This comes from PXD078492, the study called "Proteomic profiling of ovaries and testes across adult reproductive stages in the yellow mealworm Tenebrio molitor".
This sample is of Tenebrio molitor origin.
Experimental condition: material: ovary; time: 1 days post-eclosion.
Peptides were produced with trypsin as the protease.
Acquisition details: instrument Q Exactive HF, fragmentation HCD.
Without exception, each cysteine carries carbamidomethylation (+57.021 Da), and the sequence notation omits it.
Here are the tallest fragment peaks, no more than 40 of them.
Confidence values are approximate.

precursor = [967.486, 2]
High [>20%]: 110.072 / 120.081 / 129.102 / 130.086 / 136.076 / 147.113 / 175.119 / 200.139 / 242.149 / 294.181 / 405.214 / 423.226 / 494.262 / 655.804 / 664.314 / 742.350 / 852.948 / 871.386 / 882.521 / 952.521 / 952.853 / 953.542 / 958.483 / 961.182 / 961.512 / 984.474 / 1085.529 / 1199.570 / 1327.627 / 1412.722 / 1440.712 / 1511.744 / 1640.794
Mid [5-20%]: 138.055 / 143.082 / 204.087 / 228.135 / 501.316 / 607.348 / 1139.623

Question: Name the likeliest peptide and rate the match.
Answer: GGDAGRLDELTNQIAEFK [99%]

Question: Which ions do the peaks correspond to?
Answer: y1 (147.11) | y2 (294.18) | y3 (423.23) | y4 (494.26) | y5 (607.35) | y15 2+ (852.95) | b8 (742.35) | b9 (871.39) | b10 (984.47) | b11 (1085.53) | b12 (1199.57) | b13 (1327.63) | b13 2+ (664.31) | b14 (1440.71) | b15 (1511.74) | b16 (1640.79) | y1-H2O (129.10) | y1-NH3 (130.09) | y3-H2O (405.21) | b13-NH3 2+ (655.80) | a14 (1412.72) | precursor-H2O 2+ (958.48) | int QI (242.15) | imm F (120.08)

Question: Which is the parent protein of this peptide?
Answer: Glycerol kinase (GEV33_010568, A0A8J6HDS5), residues 506 to 523.

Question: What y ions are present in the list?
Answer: y1, y2, y3, y4, y5 and y15.

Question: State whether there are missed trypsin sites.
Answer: 1, on the C-terminal side of R6.

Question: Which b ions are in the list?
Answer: b8, b9, b10, b11, b12, b13, b14, b15 and b16.